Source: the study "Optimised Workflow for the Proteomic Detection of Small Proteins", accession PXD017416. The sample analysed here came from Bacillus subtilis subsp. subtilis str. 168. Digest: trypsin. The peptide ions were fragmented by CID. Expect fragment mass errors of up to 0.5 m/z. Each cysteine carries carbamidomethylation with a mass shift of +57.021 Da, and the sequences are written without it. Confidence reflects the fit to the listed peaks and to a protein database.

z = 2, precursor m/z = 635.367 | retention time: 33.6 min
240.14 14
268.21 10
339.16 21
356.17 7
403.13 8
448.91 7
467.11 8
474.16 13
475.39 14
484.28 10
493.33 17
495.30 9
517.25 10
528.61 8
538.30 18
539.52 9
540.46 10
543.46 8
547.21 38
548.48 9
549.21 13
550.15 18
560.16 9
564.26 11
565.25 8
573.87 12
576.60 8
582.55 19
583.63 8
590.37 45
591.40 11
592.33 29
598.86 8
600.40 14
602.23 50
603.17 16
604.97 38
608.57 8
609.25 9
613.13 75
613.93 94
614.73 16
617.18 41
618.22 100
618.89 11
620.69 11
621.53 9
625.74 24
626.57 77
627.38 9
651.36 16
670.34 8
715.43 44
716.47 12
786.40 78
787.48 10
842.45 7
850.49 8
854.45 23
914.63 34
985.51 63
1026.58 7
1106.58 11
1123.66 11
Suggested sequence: (carb)-KLAQAIQAQGAK
Conf.: moderate
Competing matches: K(carb)LAQAIQAQGAK (very low)
The fragments leave the site open.
Source protein: Probable NADH-dependent flavin oxidoreductase YqiG (yqiG, P54524); Location: 89-100; Protein's organism: Bacillus subtilis; Precursor neutral mass: 1268.719 Da
Labelled peaks for the leading candidate: 403.13 [y4], 474.16 [y5], 602.23 [y6], 715.43 [y7], 786.40 [y8], 914.63 [y9], 985.51 [y10], 493.33 [y10^2+], 356.17 [b3], 484.28 [b4], 1123.66 [b11], 268.21 [b2-NH3], 339.16 [b3-NH3], 538.30 [b5-NH3], 651.36 [b6-NH3], 850.49 [b8-NH3], 1106.58 [b11-NH3], 626.57 [precursor-H2O^2+], 603.17 [y6 isotope], 716.47 [y7 isotope], 787.48 [y8 isotope]